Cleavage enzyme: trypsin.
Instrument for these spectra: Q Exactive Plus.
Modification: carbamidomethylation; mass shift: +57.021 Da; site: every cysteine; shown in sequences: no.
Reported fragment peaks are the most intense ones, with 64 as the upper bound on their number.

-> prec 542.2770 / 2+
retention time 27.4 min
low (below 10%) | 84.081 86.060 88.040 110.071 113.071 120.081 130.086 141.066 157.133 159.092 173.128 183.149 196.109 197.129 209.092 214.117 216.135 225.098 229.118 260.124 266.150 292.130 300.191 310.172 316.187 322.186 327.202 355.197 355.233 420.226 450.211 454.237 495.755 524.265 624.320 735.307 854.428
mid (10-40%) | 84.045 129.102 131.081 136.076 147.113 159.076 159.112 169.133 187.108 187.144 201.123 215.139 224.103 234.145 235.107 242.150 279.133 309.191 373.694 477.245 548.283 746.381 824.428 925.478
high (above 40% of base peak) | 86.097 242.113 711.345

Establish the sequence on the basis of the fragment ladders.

Charge 2+ and m/z 542.2770 put the neutral mass of the precursor at 1082.539 Da.

y fragments, read from the C-terminus, starting with one water and one proton (19.018):
y1 147.113: +128.095 = K
y2 234.145: +87.032 = S
y3 420.226: +186.081 = W
y4 477.245: +57.019 = G
y5 548.283: +71.038 = A
y6 711.345: +163.062 = Y
y7 824.428: +113.083 = L/I
y8 925.478: +101.050 = T
From the end of the y ladder to the whole peptide (MH+): 158.07 = a gap consistent with A + S, or G + T

With a proton (1.007) as the starting point, the b ladder from the N-terminus reads:
b2 159.076: +158.069 = a gap consistent with A + S, or G + T
b3 260.124: +101.048 = T

Reading, N- to C-terminus: <158.069>TLYAGWSK (unresolved stretches are given as masses). Each L may be isoleucine.

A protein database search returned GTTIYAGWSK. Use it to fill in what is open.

Gap 158.069 -> GT (158.069)
Peptide mass: 1082.540 Da (calculated).

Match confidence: 0.99
Labelled peaks: 147.113 -> y1 | 234.145 -> y2 | 420.226 -> y3 | 477.245 -> y4 | 548.283 -> y5 | 711.345 -> y6 | 824.428 -> y7 | 925.478 -> y8 | 159.076 -> b2 | 260.124 -> b3 | 129.102 -> y1-H2O | 130.086 -> y1-NH3 | 216.135 -> y2-H2O | 454.237 -> y8-H2O^2 | 141.066 -> b2-H2O | 242.113 -> b3-H2O | 355.197 -> b4-H2O | 131.081 -> a2 | 187.144 -> int TI-CO | 197.129 -> int TI-H2O | 215.139 -> int TI | 235.107 -> int YA | 292.130 -> int YAG | 316.187 -> int TTI | 84.081 -> Imm-K-NH3 | 86.097 -> Imm-L/I | 136.076 -> Imm-Y | 159.092 -> Imm-W